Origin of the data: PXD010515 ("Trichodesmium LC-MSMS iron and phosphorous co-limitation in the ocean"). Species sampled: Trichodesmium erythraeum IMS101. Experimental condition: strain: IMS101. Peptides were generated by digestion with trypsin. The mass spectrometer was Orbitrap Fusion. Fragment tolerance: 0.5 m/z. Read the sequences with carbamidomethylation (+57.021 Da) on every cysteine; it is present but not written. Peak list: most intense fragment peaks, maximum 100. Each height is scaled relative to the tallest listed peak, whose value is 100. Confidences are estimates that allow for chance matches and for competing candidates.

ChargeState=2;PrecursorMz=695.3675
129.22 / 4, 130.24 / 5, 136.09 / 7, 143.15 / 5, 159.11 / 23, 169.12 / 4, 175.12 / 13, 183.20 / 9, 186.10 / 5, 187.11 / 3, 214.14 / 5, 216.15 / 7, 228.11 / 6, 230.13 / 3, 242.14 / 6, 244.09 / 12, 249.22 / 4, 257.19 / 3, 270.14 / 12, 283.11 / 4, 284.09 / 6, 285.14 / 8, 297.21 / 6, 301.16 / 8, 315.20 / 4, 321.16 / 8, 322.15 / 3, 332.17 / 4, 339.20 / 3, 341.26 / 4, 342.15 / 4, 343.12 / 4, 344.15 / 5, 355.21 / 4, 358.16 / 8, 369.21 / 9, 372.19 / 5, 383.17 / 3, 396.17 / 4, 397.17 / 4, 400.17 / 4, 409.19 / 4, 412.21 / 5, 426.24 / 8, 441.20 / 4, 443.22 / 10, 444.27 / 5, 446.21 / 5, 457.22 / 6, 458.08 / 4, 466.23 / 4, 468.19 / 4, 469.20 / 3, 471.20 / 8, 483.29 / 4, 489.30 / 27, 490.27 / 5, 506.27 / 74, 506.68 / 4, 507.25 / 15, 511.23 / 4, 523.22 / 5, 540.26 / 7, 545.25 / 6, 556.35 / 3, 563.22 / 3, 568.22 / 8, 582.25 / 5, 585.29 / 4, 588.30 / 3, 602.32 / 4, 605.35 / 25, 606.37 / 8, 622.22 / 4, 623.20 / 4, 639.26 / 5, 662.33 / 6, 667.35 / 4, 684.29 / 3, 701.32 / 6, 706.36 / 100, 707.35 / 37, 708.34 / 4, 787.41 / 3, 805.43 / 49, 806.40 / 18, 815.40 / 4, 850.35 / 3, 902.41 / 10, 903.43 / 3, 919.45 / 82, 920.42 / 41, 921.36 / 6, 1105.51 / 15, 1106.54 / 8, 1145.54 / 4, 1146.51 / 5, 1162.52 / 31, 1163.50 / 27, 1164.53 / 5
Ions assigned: 175.12: y1, 409.19: y3, 506.27: y4, 605.35: y5, 706.36: y6, 805.43: y7, 919.45: y8, 1105.51: y9, 1162.52: y10, 228.11: b3, 285.14: b4, 471.20: b5, 585.29: b6, 684.29: b7, 321.16: y2-NH3, 489.30: y4-NH3, 588.30: y5-NH3, 787.41: y7-H2O, 902.41: y8-NH3, 1145.54: y10-NH3, 568.22: b6-NH3, 257.19: a4, 443.22: a5, 136.09: imm Y, 159.11: imm W, 490.27: y4-NH3 isotope, 606.37: y5 isotope, 707.35: y6 isotope, 806.40: y7 isotope, 903.43: y8-NH3 isotope, 920.42: y8 isotope, 1106.54: y9 isotope, 1163.50: y10 isotope
Best match: GAVGWNVTVPAYR [0.99]
Elemental formula: C64H96N18O17
Calculated mass: 1388.7201 Da
Mass error: +0.3 ppm
From protein: Phenylalanine--tRNA ligase beta subunit (pheT, Q113M0)
Residues: 467-479
Organism: Trichodesmium erythraeum
Neutral mass: 1388.720 Da
Order not fixed by the main ion series: G1-V3, A11-Y12